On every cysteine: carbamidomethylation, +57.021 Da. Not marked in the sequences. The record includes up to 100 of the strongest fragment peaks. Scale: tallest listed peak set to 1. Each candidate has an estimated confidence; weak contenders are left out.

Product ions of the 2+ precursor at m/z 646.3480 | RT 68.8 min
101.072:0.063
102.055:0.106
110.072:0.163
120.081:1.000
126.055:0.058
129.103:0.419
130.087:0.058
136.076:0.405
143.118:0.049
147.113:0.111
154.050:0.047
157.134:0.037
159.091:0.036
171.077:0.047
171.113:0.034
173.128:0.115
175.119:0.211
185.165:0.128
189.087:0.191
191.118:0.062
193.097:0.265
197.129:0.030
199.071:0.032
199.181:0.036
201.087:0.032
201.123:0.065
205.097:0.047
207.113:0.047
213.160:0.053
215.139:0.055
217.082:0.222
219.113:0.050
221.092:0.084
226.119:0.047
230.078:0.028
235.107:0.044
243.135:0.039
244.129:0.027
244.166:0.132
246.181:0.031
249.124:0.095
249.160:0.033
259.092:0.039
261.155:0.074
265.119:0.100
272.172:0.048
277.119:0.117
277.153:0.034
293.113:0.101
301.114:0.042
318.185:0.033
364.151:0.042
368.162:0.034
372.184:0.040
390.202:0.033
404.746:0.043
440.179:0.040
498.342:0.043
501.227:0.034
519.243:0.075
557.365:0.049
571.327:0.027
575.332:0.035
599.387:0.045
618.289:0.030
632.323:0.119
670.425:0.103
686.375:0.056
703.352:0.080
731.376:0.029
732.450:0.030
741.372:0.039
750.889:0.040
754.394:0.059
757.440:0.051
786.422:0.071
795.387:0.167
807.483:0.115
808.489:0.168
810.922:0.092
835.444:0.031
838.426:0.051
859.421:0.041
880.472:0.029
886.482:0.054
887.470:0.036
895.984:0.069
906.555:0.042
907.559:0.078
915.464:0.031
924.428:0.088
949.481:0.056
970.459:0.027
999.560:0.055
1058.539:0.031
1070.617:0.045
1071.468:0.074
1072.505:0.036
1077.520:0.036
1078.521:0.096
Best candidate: YELEEAPLTVK, 90%
PTMs: none
Theoretical neutral mass: 1290.6707 Da
Intensity explained: 19%
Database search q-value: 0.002
From protein: Isoform 2 of Segment polarity protein dishevelled homolog DVL-1 (DVL1, O14640-2)
Protein positions: 377-387
Protein's organism: Homo sapiens
Neutral mass: 1290.681 Da
Identified fragments: y1-H2O (129.103); immonium Y (136.076); y1 (147.113); immonium E (102.055); b2 (293.113); a2 (265.119); y1-NH3 (130.087); y9 (999.560); y8 (886.482); y7 (757.440); y5 (557.365); y2 (246.181)

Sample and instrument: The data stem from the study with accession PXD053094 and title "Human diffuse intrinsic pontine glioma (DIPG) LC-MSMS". Biological source: Homo sapiens. Sample conditions: material: anti-Flag immunoprecipitate from whole-cell lysate; extract: Flag affinity pull-down, SDS-PAGE gel bands. The proteins had been digested by trypsin. These are HCD spectra acquired on Q Exactive HF.